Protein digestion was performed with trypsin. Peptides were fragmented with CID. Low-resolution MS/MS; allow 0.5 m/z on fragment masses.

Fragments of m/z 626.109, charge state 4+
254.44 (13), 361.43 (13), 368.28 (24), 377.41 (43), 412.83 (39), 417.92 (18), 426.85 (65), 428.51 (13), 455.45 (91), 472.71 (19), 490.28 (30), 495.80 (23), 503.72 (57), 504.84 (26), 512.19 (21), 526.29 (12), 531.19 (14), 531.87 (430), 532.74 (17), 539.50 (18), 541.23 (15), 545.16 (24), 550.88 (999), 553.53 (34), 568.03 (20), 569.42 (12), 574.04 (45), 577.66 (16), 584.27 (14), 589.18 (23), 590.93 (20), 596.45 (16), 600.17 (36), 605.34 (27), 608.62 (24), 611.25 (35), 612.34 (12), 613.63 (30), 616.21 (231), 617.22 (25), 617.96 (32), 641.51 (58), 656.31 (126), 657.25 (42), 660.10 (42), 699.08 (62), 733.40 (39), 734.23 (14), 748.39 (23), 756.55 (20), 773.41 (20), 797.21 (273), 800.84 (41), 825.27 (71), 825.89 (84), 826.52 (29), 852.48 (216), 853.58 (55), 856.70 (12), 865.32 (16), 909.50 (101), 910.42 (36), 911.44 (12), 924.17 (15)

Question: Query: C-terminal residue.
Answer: That is lysine (K).

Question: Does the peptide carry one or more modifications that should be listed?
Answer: Yes. Mods: a TMT 6/10/11-plex tag on the N-terminus and a TMT 6/10/11-plex tag on K18.

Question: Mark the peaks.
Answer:
ion	m/z
y9++	699.08
y11+++ +PV	531.87
y12++ +G	825.89
y12+++	550.88
y14+++ +PV	616.21
b4	656.31
b6 +PV	852.48
y5++ or b7++	455.45
y11++ or b13++	797.21
y5 or b7	909.50
b4 isotope	657.25
b6 isotope	853.58

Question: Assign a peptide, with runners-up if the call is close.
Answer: [TMT6plex]-VVVEPVGPVDFQPETFRK[TMT6plex]
Match probability: 0.99

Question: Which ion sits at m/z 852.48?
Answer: The m/z 852.48 peak is b6, meaning the first 6 residues (VVVEPV), charge 1+.